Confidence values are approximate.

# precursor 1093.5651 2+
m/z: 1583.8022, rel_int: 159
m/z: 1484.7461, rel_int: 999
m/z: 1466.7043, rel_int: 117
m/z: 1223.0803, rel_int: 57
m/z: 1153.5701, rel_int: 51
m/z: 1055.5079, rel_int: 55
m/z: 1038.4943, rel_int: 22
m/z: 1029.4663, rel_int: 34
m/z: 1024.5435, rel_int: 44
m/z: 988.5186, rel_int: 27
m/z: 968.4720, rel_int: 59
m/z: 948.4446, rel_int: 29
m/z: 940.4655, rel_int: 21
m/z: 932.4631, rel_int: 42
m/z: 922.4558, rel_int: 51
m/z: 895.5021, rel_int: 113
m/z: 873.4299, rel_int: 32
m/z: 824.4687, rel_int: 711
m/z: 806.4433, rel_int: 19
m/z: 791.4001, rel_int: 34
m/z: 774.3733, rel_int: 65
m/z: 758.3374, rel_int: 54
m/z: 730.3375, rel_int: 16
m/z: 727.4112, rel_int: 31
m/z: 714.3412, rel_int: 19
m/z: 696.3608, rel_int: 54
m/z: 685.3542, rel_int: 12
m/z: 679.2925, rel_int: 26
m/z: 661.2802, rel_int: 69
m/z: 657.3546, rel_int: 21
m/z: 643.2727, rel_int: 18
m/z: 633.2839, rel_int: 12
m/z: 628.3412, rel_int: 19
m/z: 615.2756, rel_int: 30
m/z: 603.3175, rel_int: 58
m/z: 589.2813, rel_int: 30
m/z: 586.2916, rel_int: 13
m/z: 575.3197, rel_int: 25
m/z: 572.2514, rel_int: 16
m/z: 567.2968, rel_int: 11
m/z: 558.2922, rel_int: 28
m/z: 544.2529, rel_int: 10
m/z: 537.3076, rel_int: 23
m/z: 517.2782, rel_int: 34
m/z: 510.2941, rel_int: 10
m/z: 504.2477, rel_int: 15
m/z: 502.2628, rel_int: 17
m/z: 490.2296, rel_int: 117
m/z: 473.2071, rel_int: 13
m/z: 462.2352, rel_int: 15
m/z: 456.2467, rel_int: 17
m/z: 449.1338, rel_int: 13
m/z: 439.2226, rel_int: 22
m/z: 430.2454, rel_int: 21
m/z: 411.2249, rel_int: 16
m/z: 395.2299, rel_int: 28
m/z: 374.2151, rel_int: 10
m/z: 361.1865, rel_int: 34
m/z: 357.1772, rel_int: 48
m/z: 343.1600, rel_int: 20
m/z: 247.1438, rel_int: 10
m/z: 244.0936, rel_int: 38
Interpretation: FVNEIVPSFEEAPPISPWK (0.99)
PTMs: none
Calculated mass: 2185.1096 Da
Bond coverage: 12 of 18
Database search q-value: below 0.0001
Protein match: Transcription elongation factor SPT6 (BN1205_092990, B6K9Y2)
Neutral mass: 2185.116 Da
Order not shown by the fragments: F1-V2, P7-F9, P14-I15, P17-K19
Assignments:
mz,ion
430.25,y3
517.28,y4
727.41,y6
824.47,y7
895.50,y8
1024.54,y9
1153.57,y10
1484.75,y13
1583.80,y14
247.14,b2
361.19,b3
490.23,b4
603.32,b5
806.44,y7-H2O
473.21,b4-NH3
586.29,b5-NH3
685.35,b6-NH3
462.24,a4
575.32,a5
244.09,int(NE)
343.16,int(VNE)
357.18,int(NEI)
395.23,int(PPIS)
456.25,int(VNEI)
661.28,int(PSFEEA)

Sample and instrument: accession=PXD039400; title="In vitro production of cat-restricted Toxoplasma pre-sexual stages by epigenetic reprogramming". The study covers Homo sapiens and Toxoplasma gondii RH. Experimental condition: strain: RH AP2XII-1 mAID / AP2XI-2 mAID; material: infected human foreskin fibroblast cells; genotype: AP2XII-1 and AP2XI-2 conditional double knockdown (auxin-inducible degron); treatment: indole-3-acetic acid (AP2 depletion); time: 48 h; medium: DMEM with 10% fetal bovine serum. The peptides come from proteins digested with trypsin. The peptides were measured on Q Exactive HF.